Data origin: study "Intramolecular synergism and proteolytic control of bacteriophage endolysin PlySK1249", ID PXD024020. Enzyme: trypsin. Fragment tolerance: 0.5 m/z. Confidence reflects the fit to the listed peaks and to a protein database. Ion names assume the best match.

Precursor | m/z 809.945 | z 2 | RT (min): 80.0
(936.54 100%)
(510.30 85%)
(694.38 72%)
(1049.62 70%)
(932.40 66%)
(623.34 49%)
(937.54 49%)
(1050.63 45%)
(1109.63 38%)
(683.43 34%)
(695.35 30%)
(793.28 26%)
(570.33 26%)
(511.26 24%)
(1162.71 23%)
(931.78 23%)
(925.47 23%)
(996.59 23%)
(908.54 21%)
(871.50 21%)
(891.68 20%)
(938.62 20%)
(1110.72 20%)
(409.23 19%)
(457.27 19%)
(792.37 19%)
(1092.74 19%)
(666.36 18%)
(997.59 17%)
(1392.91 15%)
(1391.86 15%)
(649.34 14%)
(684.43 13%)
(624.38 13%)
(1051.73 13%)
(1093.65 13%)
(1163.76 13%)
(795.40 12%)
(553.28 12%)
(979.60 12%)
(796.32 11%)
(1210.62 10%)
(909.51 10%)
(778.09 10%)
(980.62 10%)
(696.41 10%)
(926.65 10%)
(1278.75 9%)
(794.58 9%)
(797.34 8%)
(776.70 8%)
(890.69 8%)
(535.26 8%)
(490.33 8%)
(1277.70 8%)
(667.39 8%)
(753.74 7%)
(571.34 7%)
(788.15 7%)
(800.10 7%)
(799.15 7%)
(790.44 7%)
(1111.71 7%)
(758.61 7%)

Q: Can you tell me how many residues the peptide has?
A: The peptide is 14 residues long.

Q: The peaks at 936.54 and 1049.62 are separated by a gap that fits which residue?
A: A difference of 113.08 is observed; it matches leucine or isoleucine (L/I), residue mass 113.08.

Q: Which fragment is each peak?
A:
y3 +FDK	409.23
y4 +T	510.30
y5 +I	623.34
y6 +A	694.38
y8 +EI	936.54
y9 +I	1049.62
y10 +L	1162.71
y11 +D	1277.70
y12 +N	1391.86
y13++ +N	753.74
b4	457.27
b5 +L	570.33
b6 +I	683.43
b8 +EI	925.47
b9 +A	996.59
b10 +I	1109.63
b11 +T	1210.62
y7-NH3	790.44
b5-NH3	553.28
b6-NH3	666.36
b7-NH3	795.40
b8-NH3	908.54
b9-NH3	979.60
y4 iso1	511.26
b5 iso1	571.34
y5 iso1	624.38
b6-NH3 iso1	667.39
b6 iso1	684.43
y6 iso1	695.35
b8-NH3 iso1	909.51
b8 iso1	926.65
y8 iso1	937.54
b9 iso1	997.59
y9 iso1	1050.63
b10 iso1	1110.72
y10 iso1	1163.76
y12 iso1	1392.91

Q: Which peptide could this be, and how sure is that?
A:
#1 LNNDLIEIAITFDK (90%)

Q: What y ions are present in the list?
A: y3, y4, y5, y6, y8, y9, y10, y11, y12 and y13.

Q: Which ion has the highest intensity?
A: What appears at m/z 936.54 is y8, namely the last 8 residues (EIAITFDK), charge 1+.

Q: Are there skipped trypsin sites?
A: The peptide contains none.